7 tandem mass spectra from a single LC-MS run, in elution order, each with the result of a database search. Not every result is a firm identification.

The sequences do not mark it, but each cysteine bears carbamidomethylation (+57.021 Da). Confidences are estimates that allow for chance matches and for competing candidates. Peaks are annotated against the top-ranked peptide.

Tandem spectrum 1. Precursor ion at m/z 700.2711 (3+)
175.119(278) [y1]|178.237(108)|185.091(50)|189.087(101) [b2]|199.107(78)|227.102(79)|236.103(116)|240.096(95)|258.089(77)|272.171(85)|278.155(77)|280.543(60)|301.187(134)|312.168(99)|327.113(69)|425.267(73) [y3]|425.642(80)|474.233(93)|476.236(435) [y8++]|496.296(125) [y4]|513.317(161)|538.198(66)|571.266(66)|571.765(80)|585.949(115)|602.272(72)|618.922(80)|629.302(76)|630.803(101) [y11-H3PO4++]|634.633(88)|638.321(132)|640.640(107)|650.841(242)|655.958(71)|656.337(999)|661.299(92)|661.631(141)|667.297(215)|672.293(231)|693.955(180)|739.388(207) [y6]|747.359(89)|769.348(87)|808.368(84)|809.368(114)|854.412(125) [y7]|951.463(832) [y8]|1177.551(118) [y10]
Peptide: STS[+79.9663]PCQT[+79.9663]PEPDNEAHIR
Match probability: 0.95
Order not fixed by the main ion series: S1-T2, S3-T7, P8-E9, N12-E13, H15-I16

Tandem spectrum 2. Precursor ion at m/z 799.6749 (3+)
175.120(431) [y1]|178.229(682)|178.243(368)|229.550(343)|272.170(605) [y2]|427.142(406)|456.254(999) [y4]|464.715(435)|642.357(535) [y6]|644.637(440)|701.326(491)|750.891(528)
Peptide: VGECSGPAAVNNSS[+79.9663]DTESVPSPR
Match probability: 0.25
Not ruled out: VGECSGPAAVNNS[+79.9663]SDTESVPSPR - 0.20; VGECSGPAAVNNSSDT[+79.9663]ESVPSPR - 0.10; VGECS[+79.9663]GPAAVNNSSDTESVPSPR - 0.05
These differ only in where the modification sits.

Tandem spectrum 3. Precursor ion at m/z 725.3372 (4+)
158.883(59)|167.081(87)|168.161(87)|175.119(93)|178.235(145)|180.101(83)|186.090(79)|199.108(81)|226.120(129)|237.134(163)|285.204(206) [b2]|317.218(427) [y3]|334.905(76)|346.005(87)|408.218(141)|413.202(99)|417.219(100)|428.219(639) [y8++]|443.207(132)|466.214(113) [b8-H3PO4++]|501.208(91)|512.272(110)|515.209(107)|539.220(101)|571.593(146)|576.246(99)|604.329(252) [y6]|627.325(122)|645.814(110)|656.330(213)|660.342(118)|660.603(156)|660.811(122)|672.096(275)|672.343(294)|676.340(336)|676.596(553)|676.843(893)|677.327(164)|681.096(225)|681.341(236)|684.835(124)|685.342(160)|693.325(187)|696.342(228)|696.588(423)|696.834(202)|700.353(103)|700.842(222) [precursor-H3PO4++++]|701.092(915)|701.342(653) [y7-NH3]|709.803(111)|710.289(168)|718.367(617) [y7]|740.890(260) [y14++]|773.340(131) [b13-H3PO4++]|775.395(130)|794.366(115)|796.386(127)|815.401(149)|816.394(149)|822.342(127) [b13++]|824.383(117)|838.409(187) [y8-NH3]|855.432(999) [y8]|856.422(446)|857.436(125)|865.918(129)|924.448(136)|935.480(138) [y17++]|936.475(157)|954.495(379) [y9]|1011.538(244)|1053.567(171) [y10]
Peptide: RKS[+79.9663]S[+79.9663]SSVHLM[+15.9949]EPQTTVVHNATDGIK
Match probability: 0.20
Not ruled out: RKS[+79.9663]SSS[+79.9663]VHLM[+15.9949]EPQTTVVHNATDGIK - 0.20; RKS[+79.9663]SS[+79.9663]SVHLM[+15.9949]EPQTTVVHNATDGIK - 0.20; RKSS[+79.9663]S[+79.9663]SVHLM[+15.9949]EPQTTVVHNATDGIK - 0.15
These differ only in where the modification sits.

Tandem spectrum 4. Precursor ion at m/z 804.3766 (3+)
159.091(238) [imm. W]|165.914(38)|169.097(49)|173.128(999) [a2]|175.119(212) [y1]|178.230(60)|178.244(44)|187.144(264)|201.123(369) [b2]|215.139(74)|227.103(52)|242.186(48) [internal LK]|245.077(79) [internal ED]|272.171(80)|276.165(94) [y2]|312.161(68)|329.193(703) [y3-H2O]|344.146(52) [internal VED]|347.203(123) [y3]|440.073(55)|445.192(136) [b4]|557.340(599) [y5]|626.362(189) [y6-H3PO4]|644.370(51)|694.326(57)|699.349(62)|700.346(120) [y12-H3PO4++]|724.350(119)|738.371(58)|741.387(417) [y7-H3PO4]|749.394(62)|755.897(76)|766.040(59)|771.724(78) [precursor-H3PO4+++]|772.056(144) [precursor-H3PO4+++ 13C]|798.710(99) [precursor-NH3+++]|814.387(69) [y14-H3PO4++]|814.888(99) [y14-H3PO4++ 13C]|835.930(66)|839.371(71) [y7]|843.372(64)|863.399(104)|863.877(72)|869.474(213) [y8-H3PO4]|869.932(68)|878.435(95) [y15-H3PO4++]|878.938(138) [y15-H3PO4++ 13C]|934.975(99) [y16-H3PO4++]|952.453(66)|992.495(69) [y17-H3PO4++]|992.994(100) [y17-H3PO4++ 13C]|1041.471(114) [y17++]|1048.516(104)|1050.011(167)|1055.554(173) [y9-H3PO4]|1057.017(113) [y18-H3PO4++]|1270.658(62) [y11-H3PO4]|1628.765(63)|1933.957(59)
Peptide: TVEDLKNNESQWKDS[+79.9663]PLATR
Match probability: 0.99
Order not fixed by the main ion series: T1-V2, L5-K13, D14-S15, P16-L17

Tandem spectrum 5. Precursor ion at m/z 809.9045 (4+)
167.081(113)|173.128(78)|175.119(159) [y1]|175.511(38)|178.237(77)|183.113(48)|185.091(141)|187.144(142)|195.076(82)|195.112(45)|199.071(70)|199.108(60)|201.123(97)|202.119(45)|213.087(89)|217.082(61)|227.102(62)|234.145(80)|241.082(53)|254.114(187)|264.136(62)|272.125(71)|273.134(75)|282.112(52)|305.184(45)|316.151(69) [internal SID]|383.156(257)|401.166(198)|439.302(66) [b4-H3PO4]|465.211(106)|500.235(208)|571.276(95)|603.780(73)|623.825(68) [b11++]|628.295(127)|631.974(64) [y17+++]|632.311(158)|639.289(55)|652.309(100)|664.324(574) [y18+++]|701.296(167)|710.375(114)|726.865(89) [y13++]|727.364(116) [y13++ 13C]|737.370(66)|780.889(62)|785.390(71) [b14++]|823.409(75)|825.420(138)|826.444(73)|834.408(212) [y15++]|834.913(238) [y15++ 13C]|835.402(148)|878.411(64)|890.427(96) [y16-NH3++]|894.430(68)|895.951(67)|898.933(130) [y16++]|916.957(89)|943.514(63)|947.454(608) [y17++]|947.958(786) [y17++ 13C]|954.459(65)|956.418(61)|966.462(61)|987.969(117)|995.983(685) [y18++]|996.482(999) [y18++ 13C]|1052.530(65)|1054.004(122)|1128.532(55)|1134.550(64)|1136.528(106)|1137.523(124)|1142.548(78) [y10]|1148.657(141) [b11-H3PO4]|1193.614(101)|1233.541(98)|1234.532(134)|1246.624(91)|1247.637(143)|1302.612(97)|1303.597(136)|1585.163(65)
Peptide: KKLS[+79.9663]PPSISIDPPESQGPRPPCSPGVCLR
Match probability: 0.75
Not ruled out: KKLSPPS[+79.9663]ISIDPPESQGPRPPCSPGVCLR - 0.10; KKLSPPSIS[+79.9663]IDPPESQGPRPPCSPGVCLR - 0.05
These differ only in where the modification sits.

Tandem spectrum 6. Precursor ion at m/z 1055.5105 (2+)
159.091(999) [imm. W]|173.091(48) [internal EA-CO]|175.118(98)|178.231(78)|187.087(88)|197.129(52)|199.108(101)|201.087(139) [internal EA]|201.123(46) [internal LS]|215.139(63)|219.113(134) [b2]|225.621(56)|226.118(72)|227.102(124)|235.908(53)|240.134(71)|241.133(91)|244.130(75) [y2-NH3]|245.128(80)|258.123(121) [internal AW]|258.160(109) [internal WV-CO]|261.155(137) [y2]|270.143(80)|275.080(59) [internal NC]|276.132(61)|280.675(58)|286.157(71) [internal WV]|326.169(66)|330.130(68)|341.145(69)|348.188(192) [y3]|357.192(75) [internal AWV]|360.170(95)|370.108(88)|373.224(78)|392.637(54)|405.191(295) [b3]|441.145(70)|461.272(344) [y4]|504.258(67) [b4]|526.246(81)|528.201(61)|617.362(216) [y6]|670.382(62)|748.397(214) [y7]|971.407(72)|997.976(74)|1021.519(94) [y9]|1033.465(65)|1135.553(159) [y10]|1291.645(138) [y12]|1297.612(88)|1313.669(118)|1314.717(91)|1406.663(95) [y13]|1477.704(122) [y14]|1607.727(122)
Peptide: FAWVEADGVNCIMGVLSNK
Match probability: 0.99
Order not fixed by the main ion series: F1-A2, G8-V9, C11-I12, G14-V15, N18-K19

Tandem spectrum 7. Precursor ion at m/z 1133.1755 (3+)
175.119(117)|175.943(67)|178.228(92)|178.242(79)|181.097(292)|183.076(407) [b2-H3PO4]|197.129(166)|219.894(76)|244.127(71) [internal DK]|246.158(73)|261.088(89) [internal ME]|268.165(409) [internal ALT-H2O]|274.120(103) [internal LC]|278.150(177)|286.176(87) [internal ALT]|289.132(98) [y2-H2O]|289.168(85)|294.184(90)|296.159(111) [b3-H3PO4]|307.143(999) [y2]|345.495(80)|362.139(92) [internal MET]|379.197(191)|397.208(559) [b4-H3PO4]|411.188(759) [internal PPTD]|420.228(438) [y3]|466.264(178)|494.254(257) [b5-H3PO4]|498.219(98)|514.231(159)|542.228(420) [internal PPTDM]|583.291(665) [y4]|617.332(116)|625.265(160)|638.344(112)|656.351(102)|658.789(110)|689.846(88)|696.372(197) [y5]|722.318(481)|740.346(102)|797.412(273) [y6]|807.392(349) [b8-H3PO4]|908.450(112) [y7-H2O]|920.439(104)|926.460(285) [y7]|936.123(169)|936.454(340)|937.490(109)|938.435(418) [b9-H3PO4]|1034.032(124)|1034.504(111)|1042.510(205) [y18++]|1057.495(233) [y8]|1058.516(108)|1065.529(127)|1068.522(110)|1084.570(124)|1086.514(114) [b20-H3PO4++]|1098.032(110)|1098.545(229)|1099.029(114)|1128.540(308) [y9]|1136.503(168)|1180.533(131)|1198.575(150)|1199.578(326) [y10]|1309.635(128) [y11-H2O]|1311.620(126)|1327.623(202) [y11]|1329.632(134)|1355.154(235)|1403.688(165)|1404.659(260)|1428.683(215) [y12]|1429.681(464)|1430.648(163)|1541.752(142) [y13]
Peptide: [+42.0106]-S[+79.9663]ALTPPTDMPT[+79.9663]PTTDKITQAAMETIYLCK
Match probability: 0.55
Not ruled out: [+42.0106]-SALT[+79.9663]PPTDMPT[+79.9663]PTTDKITQAAMETIYLCK - 0.35
These differ only in where the modification sits.

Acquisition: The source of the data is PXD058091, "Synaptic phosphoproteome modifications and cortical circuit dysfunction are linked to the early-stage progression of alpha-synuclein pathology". The sample comes from Mus musculus. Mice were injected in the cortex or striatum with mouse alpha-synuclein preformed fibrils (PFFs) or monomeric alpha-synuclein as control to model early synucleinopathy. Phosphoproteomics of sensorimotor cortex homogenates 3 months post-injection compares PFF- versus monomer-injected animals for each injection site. Sample conditions: strain: C57; material: sensorimotor cortex homogenate; treatment: alpha-synuclein preformed fibrils; time: 3 months post-injection; extract: phosphopeptide enrichment (PolyMAC). The digestion used trypsin. Data were collected with HCD fragmentation on Orbitrap Fusion Lumos.